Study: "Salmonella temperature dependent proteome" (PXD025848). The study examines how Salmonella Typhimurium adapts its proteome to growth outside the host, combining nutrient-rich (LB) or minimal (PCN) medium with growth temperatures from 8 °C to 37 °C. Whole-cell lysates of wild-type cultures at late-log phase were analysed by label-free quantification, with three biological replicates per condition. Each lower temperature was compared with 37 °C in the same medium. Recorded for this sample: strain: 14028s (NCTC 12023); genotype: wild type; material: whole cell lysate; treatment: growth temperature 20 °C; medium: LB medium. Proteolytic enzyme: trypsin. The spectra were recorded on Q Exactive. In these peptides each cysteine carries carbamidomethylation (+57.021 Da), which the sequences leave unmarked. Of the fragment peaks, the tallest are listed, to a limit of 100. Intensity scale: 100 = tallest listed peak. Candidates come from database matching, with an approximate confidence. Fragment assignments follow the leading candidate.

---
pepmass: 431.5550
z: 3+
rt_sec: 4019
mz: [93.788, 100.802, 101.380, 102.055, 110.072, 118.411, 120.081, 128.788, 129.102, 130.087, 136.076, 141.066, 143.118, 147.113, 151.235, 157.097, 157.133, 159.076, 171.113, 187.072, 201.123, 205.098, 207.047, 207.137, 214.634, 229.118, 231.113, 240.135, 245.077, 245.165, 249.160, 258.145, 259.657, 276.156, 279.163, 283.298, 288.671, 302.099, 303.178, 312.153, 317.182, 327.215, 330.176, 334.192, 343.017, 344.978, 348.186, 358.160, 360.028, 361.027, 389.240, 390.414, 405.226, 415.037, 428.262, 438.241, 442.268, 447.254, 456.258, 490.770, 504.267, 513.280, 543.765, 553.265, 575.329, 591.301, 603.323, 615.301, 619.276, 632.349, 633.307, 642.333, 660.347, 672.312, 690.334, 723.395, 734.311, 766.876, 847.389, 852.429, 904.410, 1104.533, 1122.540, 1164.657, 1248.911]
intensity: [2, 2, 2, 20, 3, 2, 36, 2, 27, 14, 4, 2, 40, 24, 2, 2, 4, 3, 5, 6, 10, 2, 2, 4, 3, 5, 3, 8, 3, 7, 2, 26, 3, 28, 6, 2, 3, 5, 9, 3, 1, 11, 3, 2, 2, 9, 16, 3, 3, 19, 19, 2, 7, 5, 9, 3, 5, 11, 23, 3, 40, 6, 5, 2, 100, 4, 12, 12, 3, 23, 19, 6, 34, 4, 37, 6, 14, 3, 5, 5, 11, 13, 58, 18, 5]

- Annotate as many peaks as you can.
  immonium E 102.055; immonium F 120.081; y1-H2O 129.102; y1-NH3 130.087; a2 143.118; y1 147.113; internal-GE-CO 159.076; b2 171.113; internal-GE 187.072; internal-DI-CO 201.123; internal-FG 205.098; internal-DI 229.118; internal-ED 245.077; y2-H2O 258.145; y2 276.156; internal-GED 302.099; b3 327.215; internal-EDI 358.160; y3 389.240; a4 428.262; b4 456.258; y4 504.267; y9-NH3++ 553.265; a5 575.329; b5 603.323; y5-H2O 615.301; a6 632.349; y5 633.307; b6-H2O 642.333; b6 660.347; y6 690.334; b8 904.410; y9-H2O 1104.533; y9 1122.540

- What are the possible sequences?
  GIREFGEDIEK
Assignment confidence: firm

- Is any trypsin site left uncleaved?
  1 found, after R3.

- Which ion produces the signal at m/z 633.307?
  mz=633.307; ion=y5; description=the last 5 residues (EDIEK), charge 1+

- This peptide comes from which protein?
  Ubiquinone biosynthesis accessory factor UbiK (ubiK, Q8ZLY9, Salmonella typhimurium), residues 41 to 51; number of other genes with the same peptide: 3.